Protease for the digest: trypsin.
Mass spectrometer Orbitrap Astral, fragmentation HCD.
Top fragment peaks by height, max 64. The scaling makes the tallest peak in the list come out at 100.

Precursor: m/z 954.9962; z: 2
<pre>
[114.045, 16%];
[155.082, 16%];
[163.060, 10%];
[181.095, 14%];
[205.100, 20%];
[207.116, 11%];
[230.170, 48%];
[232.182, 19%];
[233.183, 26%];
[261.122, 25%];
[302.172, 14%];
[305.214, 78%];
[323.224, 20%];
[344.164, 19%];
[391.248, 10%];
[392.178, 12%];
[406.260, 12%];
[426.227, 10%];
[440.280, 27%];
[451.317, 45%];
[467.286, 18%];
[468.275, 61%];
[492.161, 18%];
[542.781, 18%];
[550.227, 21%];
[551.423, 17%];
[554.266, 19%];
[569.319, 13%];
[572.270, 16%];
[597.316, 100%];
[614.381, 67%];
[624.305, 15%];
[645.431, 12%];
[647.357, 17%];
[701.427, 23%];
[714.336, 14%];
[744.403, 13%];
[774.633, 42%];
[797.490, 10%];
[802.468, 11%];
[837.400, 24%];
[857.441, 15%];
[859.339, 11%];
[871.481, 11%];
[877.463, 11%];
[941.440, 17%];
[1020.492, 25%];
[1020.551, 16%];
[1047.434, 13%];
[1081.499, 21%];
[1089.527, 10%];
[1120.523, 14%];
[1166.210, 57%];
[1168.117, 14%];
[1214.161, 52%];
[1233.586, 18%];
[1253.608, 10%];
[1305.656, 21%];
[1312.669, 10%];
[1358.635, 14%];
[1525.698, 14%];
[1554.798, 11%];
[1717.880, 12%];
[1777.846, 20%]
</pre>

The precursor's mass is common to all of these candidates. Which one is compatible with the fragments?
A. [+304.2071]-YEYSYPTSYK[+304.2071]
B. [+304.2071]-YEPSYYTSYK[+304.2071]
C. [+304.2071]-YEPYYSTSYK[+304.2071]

Answer: C
In terms of matched b and y ions, the counts are 7 for A, 7 for B and 9 for C.

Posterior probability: 99%
Identified fragments: 305.214 (whole tag), 440.280 (a1), 451.317 (y1), 468.275 (b1), 569.319 (a2), 597.316 (b2), 614.381 (y2), 701.427 (y3), 802.468 (y4), 857.441 (b4), 871.481 (y5-H2O), 1020.492 (b5), 1089.527 (b6-H2O), 1312.669 (y8)